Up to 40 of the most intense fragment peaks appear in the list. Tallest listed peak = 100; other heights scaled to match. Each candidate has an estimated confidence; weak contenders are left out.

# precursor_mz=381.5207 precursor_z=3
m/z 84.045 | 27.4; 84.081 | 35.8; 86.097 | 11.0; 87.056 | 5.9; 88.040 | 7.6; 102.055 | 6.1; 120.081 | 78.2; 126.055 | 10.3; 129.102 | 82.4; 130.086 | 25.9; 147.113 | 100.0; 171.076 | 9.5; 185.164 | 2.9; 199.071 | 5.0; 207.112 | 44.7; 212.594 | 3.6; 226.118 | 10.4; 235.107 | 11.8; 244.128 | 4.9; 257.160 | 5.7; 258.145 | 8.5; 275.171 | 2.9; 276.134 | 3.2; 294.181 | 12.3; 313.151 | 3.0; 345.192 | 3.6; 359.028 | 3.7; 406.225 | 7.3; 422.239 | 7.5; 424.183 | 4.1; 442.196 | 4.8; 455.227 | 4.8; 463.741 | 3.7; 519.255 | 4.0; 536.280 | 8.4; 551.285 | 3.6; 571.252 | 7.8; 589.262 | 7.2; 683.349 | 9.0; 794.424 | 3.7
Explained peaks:
147.113 → y1
275.171 → y2
422.239 → y3
536.280 → y4
683.349 → y5
406.225 → y6 2+
463.741 → y7 2+
129.102 → y1-H2O
130.086 → y1-NH3
257.160 → y2-H2O
258.145 → y2-NH3
519.255 → y4-NH3
794.424 → y6-NH3
455.227 → y7-NH3 2+
199.071 → b2-H2O
442.196 → b4-H2O
589.262 → b5-H2O
102.055 → a1
244.128 → internal DK
276.134 → internal FQ
84.045 → imm E-H2O
84.081 → imm K-NH3
87.056 → imm N
88.040 → imm D
120.081 → imm F
Proposed peptides:
1) ESDKFNFQK (0.99)
Modifications: none
Elemental formula: C51H75N13O17
Calculated mass: 1141.5404 Da
Error: -0.1 ppm
Backbone bonds with an ion: 7 of 8
Neutral mass: 1141.540 Da

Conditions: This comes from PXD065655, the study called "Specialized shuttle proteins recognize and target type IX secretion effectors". Material from Flavobacterium johnsoniae was analysed. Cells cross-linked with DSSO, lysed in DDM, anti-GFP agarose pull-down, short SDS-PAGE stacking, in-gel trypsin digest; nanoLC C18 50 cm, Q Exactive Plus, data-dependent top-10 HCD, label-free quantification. Sample details: strain: CJ1827 (streptomycin-resistant derivative of ATCC 17061); material: cell lysate; medium: Casitone Yeast Extract (CYE); extract: anti-GFP co-immunoprecipitation after DSSO cross-linking. Cleavage enzyme: trypsin. The instrument was Q Exactive Plus. Fragments with a clear isotope pattern were recalculated as singly charged ions.